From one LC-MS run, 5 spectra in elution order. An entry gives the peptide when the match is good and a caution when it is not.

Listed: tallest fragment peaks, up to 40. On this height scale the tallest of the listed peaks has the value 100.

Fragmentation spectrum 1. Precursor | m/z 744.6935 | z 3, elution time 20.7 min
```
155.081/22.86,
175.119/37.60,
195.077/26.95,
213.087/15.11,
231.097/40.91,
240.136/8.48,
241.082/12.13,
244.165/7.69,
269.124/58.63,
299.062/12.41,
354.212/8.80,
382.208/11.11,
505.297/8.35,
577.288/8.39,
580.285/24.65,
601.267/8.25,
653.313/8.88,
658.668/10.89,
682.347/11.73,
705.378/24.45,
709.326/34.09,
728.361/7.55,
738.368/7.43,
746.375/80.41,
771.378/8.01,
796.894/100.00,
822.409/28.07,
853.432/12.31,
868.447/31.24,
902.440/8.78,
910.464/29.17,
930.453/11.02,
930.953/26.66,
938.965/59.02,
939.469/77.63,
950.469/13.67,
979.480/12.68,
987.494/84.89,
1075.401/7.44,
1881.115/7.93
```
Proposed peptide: EEPGNITQRQEQIENQYR
Confidence: 99%
Chemical formula: C92H146N30O35
Error: +0.9 ppm
Precursor neutral mass: 2231.059 Da
Fragment assignments: 155.08 -> int PG, 175.12 -> y_1, 231.10 -> a_2, 241.08 -> b_2-H2O, 269.12 -> int PGN, 382.21 -> int PGNI, 577.29 -> b_10 2+, 580.29 -> y_4, 658.67 -> y_16 3+, 682.35 -> y_10 2+, 709.33 -> y_5, 746.38 -> y_11 2+, 796.89 -> y_12 2+, 822.41 -> y_6, 853.43 -> y_13 2+, 910.46 -> y_14 2+, 930.45 -> y_15-NH3 2+, 938.97 -> y_15 2+, 939.47 -> y_15 2+ isotope, 950.47 -> y_7, 987.49 -> y_16 2+

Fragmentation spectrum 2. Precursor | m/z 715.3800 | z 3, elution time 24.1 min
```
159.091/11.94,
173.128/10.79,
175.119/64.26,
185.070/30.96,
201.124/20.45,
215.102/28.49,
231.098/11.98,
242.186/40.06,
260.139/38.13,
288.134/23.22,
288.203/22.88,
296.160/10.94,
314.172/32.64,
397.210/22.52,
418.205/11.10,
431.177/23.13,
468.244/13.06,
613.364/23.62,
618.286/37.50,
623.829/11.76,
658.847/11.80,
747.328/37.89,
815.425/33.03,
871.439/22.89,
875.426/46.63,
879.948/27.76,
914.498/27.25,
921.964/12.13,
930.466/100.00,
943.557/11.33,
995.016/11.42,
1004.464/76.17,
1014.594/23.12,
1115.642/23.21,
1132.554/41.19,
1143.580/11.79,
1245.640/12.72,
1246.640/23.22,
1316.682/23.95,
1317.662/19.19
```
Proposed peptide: [Carbamyl]-LKTEAEIALKEKEAENER
Confidence: 99%
Chemical formula: C90H154N26O34
Error: +2.8 ppm
Precursor neutral mass: 2143.118 Da
Fragment assignments: 175.12 -> y_1, 231.10 -> int TE, 242.19 -> int LK, 296.16 -> int AEI-H2O, 314.17 -> int AEI, 418.21 -> y_3, 431.18 -> int TEAE, 618.29 -> y_5, 658.85 -> y_11 2+, 747.33 -> y_6, 815.43 -> y_14 2+, 871.44 -> y_15-NH3 2+, 875.43 -> y_7, 879.95 -> y_15 2+, 921.96 -> y_16-NH3 2+, 930.47 -> y_16 2+, 1004.46 -> y_8, 1132.55 -> y_9, 1245.64 -> y_10, 1316.68 -> y_11

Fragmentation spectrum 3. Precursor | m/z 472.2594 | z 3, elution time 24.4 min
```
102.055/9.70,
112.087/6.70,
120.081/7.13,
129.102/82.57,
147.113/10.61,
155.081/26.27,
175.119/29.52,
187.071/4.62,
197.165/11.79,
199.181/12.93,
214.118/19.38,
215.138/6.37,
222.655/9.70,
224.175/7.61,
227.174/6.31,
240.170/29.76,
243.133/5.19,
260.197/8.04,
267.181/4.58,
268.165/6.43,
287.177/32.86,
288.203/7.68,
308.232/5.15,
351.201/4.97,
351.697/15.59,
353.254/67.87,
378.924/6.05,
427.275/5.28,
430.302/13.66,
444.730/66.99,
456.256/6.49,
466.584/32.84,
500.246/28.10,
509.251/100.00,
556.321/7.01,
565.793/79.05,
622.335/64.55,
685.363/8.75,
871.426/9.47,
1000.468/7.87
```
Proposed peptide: [Carbamyl]-KLLEGEEERLR
Confidence: 99%
Chemical formula: C59H103N19O21
Error: -0.9 ppm
Precursor neutral mass: 1413.756 Da
Fragment assignments: 102.06 -> imm(E), 112.09 -> imm(R-NH3), 175.12 -> y_1, 187.07 -> int EG, 199.18 -> int LL-CO, 215.14 -> int LE-CO, 222.66 -> y_3 2+, 227.17 -> int LL, 243.13 -> int LE, 267.18 -> b_2-H2O, 268.17 -> b_2-NH3, 287.18 -> y_4 2+, 288.20 -> y_2, 351.70 -> y_5 2+, 427.28 -> y_3-NH3, 444.73 -> y_7 2+, 466.58 -> precursor-NH3 3+, 500.25 -> y_8-H2O 2+, 509.25 -> y_8 2+, 556.32 -> y_4-NH3, 565.79 -> y_9 2+, 622.34 -> y_10 2+, 685.36 -> y_5-NH3, 871.43 -> y_7-NH3, 1000.47 -> y_8-NH3

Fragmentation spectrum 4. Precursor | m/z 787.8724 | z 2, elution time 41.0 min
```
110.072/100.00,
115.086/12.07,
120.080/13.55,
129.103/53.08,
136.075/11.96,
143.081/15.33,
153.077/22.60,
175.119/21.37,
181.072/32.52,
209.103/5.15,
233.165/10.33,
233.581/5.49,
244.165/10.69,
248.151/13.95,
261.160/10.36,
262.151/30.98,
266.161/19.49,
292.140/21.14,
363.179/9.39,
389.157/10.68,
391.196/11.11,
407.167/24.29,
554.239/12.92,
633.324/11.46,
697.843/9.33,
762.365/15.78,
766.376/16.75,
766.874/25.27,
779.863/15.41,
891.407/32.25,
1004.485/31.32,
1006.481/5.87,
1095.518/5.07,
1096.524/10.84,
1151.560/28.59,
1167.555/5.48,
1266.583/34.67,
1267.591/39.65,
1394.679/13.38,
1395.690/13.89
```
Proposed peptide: [Carbamyl]-HKDFLEELEESR
Confidence: 99%
Chemical formula: C67H103N19O25
Error: -4.4 ppm
Precursor neutral mass: 1573.730 Da
Fragment assignments: 110.07 -> imm(H), 120.08 -> imm(F), 153.08 -> a_1, 175.12 -> y_1, 181.07 -> b_1, 233.17 -> int FL-CO, 261.16 -> int FL, 262.15 -> y_2, 292.14 -> b_2-NH3, 391.20 -> y_3, 407.17 -> b_3-NH3, 554.24 -> b_4-NH3, 633.32 -> y_5, 697.84 -> y_11 2+, 762.37 -> y_6, 891.41 -> y_7, 1004.49 -> y_8, 1151.56 -> y_9, 1266.58 -> y_10, 1267.59 -> y_10 isotope, 1394.68 -> y_11, 1395.69 -> y_11 isotope

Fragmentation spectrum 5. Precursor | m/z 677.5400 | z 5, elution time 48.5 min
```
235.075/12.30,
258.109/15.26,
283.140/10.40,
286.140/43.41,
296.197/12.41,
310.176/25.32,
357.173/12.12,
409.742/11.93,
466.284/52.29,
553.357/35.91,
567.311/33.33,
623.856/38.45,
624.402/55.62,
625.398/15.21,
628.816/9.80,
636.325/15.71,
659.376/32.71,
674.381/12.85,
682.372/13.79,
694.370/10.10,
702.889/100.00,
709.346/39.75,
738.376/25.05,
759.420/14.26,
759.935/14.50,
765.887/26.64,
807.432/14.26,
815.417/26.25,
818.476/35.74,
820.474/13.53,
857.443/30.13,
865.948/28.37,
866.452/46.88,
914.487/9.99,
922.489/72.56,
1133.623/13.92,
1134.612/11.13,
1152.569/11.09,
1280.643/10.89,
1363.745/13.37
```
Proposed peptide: EEQ[Deamidated]FNSTYRVVSVLTVLHQDWLNGKEYK
Confidence: 40%
Also possible: EEQFN[Deamidated]STYRVVSVLTVLHQDWLNGKEYK, 40%; EEQFNSTYRVVSVLTVLHQDWLNGKEYK as its M+1 isotope, 10%
Precursor neutral mass: 3382.664 Da
Fragment assignments for the leading candidate: 310.18 -> y_2, 567.31 -> y_4, 709.35 -> y_11 2+, 738.38 -> y_6, 765.89 -> y_12 2+, 815.42 -> y_13 2+, 865.95 -> y_14 2+, 866.45 -> y_14 2+ isotope, 922.49 -> y_15 2+, 1152.57 -> y_9

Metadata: The sample comes from Homo sapiens. The digest was prepared with trypsin. The fragmentation method was HCD.